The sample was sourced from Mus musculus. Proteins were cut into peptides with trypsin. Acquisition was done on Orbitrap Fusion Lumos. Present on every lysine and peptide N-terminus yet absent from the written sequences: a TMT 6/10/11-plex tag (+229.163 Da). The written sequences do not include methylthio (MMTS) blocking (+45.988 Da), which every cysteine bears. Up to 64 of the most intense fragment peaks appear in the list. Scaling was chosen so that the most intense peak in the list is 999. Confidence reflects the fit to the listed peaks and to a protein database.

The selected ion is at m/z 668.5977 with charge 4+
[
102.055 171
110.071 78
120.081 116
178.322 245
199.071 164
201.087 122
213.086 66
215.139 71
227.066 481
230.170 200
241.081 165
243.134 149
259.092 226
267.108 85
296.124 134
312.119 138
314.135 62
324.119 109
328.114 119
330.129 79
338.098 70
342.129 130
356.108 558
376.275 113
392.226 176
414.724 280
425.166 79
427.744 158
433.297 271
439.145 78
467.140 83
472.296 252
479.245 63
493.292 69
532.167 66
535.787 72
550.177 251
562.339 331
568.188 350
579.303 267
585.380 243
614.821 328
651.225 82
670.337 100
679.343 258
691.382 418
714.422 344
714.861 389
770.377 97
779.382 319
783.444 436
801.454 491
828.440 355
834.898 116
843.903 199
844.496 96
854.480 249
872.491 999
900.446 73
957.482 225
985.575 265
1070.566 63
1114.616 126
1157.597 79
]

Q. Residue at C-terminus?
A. K (lysine).

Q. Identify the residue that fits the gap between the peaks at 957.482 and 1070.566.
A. The residue matching the gap of 113.084 is leucine or isoleucine (L/I), residue mass 113.084.

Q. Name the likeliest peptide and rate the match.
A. LELQ[+0.9840]SALEEAEASLEHEEGK - 0.99

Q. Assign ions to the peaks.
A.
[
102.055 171 E immonium
110.071 78 H immonium
120.081 116 ?
178.322 245 ?
199.071 164 ?
201.087 122 internal EA
213.086 66 ?
215.139 71 internal EL-CO
227.066 481 ?
230.170 200 tag ion
241.081 165 internal EE-H2O
243.134 149 internal EL
259.092 226 internal EE
267.108 85 internal EH
296.124 134 ?
312.119 138 internal EEA-H2O
314.135 62 ?
324.119 109 ?
328.114 119 ?
330.129 79 internal EEA
338.098 70 ?
342.129 130 ?
356.108 558 ?
376.275 113 y1
392.226 176 ?
414.724 280 y5^2
425.166 79 ?
427.744 158 ?
433.297 271 y2
439.145 78 ?
467.140 83 ?
472.296 252 b2
479.245 63 y6^2
493.292 69 ?
532.167 66 ?
535.787 72 y7^2
550.177 251 ?
562.339 331 y3
568.188 350 ?
579.303 267 y8^2
585.380 243 b3
614.821 328 y9^2
651.225 82 ?
670.337 100 y10-H2O^2
679.343 258 y10^2
691.382 418 y4
714.422 344 b4
714.861 389 y11^2
770.377 97 y12-H2O^2
779.382 319 y12^2
783.444 436 b5-H2O
801.454 491 b5
828.440 355 y5
834.898 116 y13-H2O^2
843.903 199 y13^2
844.496 96 a6
854.480 249 b6-H2O
872.491 999 b6
900.446 73 y14^2
957.482 225 y6
985.575 265 b7
1070.566 63 y7
1114.616 126 b8
1157.597 79 y8
]

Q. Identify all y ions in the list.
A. y1, y2, y3, y4, y5, y6, y7, y8, y9, y10, y11, y12, y13 and y14.

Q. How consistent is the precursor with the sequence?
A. Calculation gives m/z 668.5983, hence an error of -0.9 ppm.

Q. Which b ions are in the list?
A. b2, b3, b4, b5, b6, b7 and b8.

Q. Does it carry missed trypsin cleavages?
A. None were missed.